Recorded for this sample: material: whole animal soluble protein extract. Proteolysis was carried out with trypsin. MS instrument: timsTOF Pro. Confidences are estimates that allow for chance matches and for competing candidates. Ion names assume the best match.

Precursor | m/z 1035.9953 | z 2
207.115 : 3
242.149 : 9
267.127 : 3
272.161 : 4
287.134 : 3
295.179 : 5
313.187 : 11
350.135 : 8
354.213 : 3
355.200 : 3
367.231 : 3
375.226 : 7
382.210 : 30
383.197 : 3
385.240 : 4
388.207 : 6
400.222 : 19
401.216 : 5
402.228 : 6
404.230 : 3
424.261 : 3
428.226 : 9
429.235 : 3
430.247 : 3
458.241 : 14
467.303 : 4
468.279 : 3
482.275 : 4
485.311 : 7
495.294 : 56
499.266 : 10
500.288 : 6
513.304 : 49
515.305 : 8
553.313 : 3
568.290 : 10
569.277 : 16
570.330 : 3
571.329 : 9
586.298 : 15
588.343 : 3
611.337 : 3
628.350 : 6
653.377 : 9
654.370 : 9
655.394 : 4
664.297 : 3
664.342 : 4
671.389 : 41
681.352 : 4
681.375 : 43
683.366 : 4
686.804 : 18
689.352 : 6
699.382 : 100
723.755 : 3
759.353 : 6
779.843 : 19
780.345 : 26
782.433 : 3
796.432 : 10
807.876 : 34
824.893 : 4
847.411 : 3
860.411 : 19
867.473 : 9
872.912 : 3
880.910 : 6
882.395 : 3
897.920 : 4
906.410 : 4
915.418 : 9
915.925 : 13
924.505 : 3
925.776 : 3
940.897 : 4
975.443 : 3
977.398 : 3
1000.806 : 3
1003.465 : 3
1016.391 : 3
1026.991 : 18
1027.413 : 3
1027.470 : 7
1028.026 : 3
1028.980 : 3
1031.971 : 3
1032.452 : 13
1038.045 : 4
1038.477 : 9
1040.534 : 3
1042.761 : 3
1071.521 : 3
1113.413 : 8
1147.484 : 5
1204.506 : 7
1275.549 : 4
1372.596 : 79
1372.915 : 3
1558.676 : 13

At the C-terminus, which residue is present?
K, lysine.

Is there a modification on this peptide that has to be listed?
No.

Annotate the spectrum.
- y3+ +DIK, 375.226
- y6+ +ENA, 689.352
- y8+ +GN, 860.411
- y9+ +D, 975.443
- y10+ +G, 1032.452
- y11+ +D, 1147.484
- y12+ +G, 1204.506
- y13+ +A, 1275.549
- y14+ +P, 1372.596
- y14++, 686.804
- y15+ +W, 1558.676
- y15++, 779.843
- y18++ +ASI, 915.418
- b2+ +IQ, 242.149
- b3+ +A, 313.187
- b4+ +S, 400.222
- b5+ +I, 513.304
- b6+ +W, 699.382
- b7+ +P, 796.432
- b8+ +A, 867.473
- b9+ +G, 924.505
- y4-NH3+, 429.235
- y18-H2O++, 906.410
- b3-H2O+, 295.179
- b4-H2O+, 382.210
- b4-NH3+, 383.197
- b5-H2O+, 495.294
- b6-H2O+, 681.375
- a5+, 485.311
- a6+, 671.389
- parent-H2O++, 1026.991
- parent-NH3++, 1027.470
- ASI internal, 272.161
- QAS internal, 287.134
- ASIW internal, 458.241
- y15++ 13C, 780.345
- y18++ 13C, 915.925

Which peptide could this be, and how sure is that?
IQASIWPAGDGDGNENADIK (confident, 99%)

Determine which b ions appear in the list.
b2, b3, b4, b5, b6, b7, b8 and b9.